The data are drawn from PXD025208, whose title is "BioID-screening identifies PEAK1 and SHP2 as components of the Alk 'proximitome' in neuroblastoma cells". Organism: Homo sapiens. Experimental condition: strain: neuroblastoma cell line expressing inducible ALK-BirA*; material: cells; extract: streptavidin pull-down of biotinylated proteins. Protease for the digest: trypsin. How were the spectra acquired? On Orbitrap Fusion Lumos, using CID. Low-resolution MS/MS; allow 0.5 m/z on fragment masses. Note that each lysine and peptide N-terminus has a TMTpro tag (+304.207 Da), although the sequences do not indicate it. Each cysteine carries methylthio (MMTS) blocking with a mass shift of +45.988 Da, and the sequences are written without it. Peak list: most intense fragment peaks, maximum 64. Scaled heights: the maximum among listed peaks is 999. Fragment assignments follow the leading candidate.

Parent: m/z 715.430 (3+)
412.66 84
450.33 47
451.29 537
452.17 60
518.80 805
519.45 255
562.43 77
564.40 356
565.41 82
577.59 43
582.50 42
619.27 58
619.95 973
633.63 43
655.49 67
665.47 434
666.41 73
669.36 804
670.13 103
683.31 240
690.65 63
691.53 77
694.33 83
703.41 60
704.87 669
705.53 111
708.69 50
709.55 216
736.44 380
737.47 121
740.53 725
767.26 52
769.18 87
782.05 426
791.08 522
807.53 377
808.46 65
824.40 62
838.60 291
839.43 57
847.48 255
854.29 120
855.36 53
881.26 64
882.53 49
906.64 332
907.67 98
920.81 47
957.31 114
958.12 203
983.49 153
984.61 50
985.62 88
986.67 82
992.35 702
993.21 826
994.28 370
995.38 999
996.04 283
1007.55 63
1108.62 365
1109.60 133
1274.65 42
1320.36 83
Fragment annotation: 451.29 -> y1, 564.40 -> y2, 665.47 -> y3, 736.44 -> y4, 807.53 -> y5, 906.64 -> y6, 1108.62 -> y8, 824.40 -> b2, 412.66 -> b2²⁺, 518.80 -> b4²⁺, 562.43 -> b5²⁺, 619.95 -> b6²⁺, 669.36 -> b7²⁺, 740.53 -> b9²⁺, 791.08 -> b10²⁺, 847.48 -> b11²⁺, 782.05 -> b10-H2O²⁺, 838.60 -> b11-H2O²⁺, 704.87 -> b8²⁺ or y11²⁺, 452.17 -> y1+i, 565.41 -> y2+i, 666.41 -> y3+i, 808.46 -> y5+i, 907.67 -> y6+i, 1109.60 -> y8+i
Peptide matches:
1. KSPDSDVAATLK - 0.99
PTMs: only the fixed ones
Elemental formula: C76[13C]21H165N17[15N]6O29
Bond coverage: 9 of 11
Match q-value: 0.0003
Species: Homo sapiens